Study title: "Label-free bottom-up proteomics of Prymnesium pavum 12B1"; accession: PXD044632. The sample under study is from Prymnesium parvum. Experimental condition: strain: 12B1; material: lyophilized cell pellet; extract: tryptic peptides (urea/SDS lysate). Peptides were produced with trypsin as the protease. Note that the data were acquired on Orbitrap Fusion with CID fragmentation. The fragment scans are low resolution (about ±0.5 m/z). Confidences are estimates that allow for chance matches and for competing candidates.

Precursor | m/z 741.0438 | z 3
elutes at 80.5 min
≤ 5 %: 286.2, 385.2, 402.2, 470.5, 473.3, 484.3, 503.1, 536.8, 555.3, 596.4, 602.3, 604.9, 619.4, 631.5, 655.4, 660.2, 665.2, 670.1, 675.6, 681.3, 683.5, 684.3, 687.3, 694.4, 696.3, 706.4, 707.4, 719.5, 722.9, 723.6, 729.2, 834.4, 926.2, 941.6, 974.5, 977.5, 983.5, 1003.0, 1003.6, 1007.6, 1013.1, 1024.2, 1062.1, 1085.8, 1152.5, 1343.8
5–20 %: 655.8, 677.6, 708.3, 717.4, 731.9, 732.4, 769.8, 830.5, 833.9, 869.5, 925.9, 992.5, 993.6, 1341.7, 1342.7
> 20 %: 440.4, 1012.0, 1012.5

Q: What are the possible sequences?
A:
- VVGDLAQFM[Oxidation]TANKLDEAQVR	high

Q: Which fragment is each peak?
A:
402.2	y3
473.3	y4
484.3	b5
536.8	y9++
555.3	b6
602.3	y5
683.5	b7
717.4	y6
769.8	y13++
833.9	y14++
869.5	y15++
926.2	y16++
977.5	b9
983.5	y17++
1012.0	y18++

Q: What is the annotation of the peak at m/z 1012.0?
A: m/z 1012.0 = y18++; the last 18 residues (GDLAQFMTANKLDEAQVR), charge 2+.

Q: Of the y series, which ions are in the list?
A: y3, y4, y5, y6, y9, y13, y14, y15, y16, y17 and y18.

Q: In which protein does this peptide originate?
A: Pyruvate carboxylase (AB1Y20_000691, A0AB34K658), residues 928 to 947.